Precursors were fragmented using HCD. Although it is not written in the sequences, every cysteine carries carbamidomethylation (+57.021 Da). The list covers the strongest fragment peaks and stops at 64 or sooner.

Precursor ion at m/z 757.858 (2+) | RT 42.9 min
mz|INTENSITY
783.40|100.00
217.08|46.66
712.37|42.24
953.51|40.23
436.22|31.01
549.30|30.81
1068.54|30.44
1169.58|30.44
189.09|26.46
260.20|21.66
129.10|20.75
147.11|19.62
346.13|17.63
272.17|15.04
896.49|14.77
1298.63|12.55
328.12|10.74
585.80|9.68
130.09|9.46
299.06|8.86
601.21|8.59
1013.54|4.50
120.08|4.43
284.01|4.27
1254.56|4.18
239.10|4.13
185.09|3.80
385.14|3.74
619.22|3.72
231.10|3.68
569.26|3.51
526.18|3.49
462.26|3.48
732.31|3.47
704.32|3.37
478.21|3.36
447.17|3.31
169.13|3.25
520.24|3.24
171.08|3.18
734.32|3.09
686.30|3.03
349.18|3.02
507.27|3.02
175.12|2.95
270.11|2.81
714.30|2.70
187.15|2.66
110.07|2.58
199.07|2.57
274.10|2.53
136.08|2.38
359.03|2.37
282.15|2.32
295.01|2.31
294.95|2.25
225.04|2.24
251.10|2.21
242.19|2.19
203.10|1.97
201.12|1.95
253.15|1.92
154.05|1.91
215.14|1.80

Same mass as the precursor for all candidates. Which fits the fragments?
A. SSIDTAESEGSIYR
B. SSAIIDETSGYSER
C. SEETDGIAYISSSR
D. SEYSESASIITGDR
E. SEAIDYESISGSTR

Final answer: C, SEETDGIAYISSSR. Matches (b and y ions) = 2 for A, 1 for B, 16 for C, 3 for D and 3 for E.

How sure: high
What each peak is: 175.12: y1+, 349.18: y3+, 436.22: y4+, 549.30: y5+, 712.37: y6+, 783.40: y7+, 896.49: y8+, 953.51: y9+, 1068.54: y10+, 1169.58: y11+, 1298.63: y12+, 217.08: b2+, 346.13: b3+, 447.17: b4+, 619.22: b6+, 732.31: b7+, 199.07: b2-H2O+, 328.12: b3-H2O+, 601.21: b6-H2O+, 714.30: b7-H2O+, 189.09: a2+, 203.10: int. ET-CO, 231.10: int. ET, 274.10: int. TDG, 136.08: Imm-Y